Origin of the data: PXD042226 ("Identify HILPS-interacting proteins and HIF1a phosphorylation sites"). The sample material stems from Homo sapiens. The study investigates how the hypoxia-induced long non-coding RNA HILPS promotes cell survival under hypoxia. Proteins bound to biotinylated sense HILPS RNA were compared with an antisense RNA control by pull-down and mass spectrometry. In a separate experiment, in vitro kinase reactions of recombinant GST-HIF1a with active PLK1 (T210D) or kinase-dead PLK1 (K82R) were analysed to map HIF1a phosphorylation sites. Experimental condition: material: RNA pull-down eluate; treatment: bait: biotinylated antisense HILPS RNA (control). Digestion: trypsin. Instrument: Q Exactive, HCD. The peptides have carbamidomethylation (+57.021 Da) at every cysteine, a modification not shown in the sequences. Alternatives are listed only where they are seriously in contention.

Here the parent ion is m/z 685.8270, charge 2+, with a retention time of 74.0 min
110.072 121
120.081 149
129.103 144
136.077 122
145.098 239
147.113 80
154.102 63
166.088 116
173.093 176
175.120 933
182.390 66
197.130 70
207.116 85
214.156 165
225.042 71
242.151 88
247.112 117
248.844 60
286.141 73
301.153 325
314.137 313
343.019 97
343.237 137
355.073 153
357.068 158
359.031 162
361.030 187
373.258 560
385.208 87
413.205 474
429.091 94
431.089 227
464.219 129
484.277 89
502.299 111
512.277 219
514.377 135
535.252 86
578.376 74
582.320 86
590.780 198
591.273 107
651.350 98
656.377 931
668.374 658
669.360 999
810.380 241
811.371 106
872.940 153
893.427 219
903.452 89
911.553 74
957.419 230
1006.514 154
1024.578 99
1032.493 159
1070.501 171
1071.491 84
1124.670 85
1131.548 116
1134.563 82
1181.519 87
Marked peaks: 120.081: imm F, 129.103: y1-H2O, 136.077: imm Y, 145.098: a2, 147.113: y1, 173.093: b2, 301.153: b3, 464.219: y4, 535.252: y5, 590.780: y10-H2O++, 591.273: y10-NH3++, 810.380: y7, 957.419: y8, 1070.501: b9, 1134.563: y10-CH4SO
ID: TAQIM[+15.9949]FQAYGD[-18.0106]K
Assignment confidence: probable, 85%
Other candidates: another sequence or form, unlikely, 15%
Modified residues: oxidation on M5 and dehydration on D11
Molecular formula: C61H91N15O19S
Explained intensity: 21%
Cleavages seen: 8 of 11
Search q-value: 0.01
Protein match: Acetyl-CoA carboxylase 1 (ACACA, Q13085)
Neutral mass: 1369.639 Da
Order not fixed by the main ion series: T1-A2, F6-Q7, G10-D11